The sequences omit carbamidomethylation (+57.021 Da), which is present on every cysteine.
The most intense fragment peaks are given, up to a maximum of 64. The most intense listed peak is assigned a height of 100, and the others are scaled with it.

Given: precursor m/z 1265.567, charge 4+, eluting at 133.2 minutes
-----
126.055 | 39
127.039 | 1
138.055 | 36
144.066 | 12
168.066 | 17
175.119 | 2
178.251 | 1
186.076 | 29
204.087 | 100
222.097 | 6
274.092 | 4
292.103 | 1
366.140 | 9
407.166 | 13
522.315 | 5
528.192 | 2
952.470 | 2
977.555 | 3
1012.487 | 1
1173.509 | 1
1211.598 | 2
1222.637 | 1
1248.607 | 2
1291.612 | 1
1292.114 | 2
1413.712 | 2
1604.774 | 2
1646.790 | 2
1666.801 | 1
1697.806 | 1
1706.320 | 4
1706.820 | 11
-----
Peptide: INGTQICPNDLVAFHDFSSDLENVPHLR with an N-glycan of about 1851 Da, composition not settled
Reliability: 0.90
Other contenders: none close
Explained peaks: 175.12 y(1) +R; 522.32 y(4) +PHL; 977.56 y(8); 1413.71 y(12); 1211.60 y(21)^2; 1291.61 y(22)^2 +C; 138.06 ox HexNAc fragment; 144.07 ox HexNAc fragment; 168.07 ox HexNAc-2H2O; 186.08 ox HexNAc-H2O; 204.09 ox HexNAc; 366.14 ox HexHexNAc; 528.19 ox Hex2HexNAc; 1604.77 Y0^2; 1706.32 Y1^2; 1292.11 y(22)^2 isotope; 1706.82 Y1^2 isotope

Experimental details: Taxon: Homo sapiens. Sample details: material: intervertebral disc; extract: 4M guanidine hydrochloride extract, tryptic peptides; fraction: high pH reversed-phase fraction 2. Digestion of the proteins employed trypsin. The instrument was Orbitrap Fusion Lumos, and the fragmentation method was HCD.